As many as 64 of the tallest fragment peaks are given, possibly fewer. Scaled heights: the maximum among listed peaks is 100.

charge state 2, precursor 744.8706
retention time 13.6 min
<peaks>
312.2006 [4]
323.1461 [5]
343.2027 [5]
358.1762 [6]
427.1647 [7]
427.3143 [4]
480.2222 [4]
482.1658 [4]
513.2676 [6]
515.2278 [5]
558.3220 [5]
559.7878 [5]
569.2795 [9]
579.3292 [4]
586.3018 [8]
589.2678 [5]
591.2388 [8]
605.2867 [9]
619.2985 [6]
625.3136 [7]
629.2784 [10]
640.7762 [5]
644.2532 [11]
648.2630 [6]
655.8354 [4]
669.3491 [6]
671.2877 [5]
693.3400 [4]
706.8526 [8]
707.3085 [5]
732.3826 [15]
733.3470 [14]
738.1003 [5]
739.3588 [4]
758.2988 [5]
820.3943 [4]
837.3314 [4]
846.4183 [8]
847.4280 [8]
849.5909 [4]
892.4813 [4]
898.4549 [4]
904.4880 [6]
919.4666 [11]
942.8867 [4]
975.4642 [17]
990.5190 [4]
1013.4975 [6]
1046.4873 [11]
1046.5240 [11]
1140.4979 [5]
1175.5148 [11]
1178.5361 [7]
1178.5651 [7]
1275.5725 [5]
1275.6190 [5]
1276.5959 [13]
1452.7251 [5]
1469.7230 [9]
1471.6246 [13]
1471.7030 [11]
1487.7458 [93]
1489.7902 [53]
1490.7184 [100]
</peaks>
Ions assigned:
- y6, 605.2867
- y8 +GA, 733.3470
- y12(2+), 589.2678
- y13 +V, 1276.5959
- b5, 586.3018
- b10, 1013.4975
- y8-H2O(2+), 358.1762
- b5-NH3, 569.2795
- b6-H2O, 625.3136
First choice: IVVNC[+57.0215]GLGAEAGNSK (prob. 90%)
Modifications: carbamidomethylation on C5
Molecular formula: C61H105N19O22S
Error: -9.1 ppm
Cleavages seen: 6 of 14
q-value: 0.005
From protein: Large ribosomal subunit protein uL5c (RPL5, Q9ZST0)
Taxon: Oryza sativa
Observed mass: 1487.727 Da
Residues whose order the peaks leave open: I1-V2, N4-C5, G6-L7, G8-A9, A11-K15

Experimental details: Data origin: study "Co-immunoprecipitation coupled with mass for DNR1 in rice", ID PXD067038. The sample derives from Oryza sativa. Sample conditions: strain: Zhonghua 11; genotype: pAct::DNR1-Flag transgenic; treatment: anti-Flag co-immunoprecipitation of DNR1-Flag; extract: anti-Flag immunoprecipitate, gel band. Digestion: trypsin. Instrument and fragmentation method: autoflex, CID.